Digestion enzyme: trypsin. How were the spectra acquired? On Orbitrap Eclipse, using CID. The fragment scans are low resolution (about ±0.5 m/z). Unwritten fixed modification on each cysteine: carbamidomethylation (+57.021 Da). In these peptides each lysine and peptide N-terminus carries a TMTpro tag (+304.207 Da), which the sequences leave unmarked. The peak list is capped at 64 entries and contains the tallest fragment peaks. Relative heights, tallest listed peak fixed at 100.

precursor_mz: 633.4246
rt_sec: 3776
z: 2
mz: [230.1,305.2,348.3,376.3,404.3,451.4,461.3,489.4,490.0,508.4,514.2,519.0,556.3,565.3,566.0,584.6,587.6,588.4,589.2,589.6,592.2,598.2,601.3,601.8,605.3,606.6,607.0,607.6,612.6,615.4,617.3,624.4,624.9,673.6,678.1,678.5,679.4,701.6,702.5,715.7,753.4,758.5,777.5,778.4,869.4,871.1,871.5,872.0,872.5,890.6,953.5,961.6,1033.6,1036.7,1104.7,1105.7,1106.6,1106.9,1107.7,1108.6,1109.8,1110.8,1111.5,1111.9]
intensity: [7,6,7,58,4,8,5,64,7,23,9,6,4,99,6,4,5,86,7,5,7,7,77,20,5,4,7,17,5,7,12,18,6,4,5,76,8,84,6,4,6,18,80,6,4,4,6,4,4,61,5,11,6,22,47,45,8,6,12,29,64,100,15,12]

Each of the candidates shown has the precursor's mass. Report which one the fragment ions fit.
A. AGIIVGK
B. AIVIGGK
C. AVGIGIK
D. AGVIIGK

B
A count of matched b and y ions gives 6 for A, 11 for B, 4 for C and 5 for D.

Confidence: confident, 99%
Peak labels: 348.3 (a1), 376.3 (b1), 451.4 (y1), 461.3 (a2), 489.4 (b2), 508.4 (y2), 565.3 (y3), 588.4 (b3), 624.4 (precursor-H2O^2), 673.6 (a4), 678.5 (y4), 679.4 (y4 iso1), 701.6 (b4), 702.5 (b4 iso1), 758.5 (b5), 777.5 (y5), 778.4 (y5 iso1), 890.6 (y6)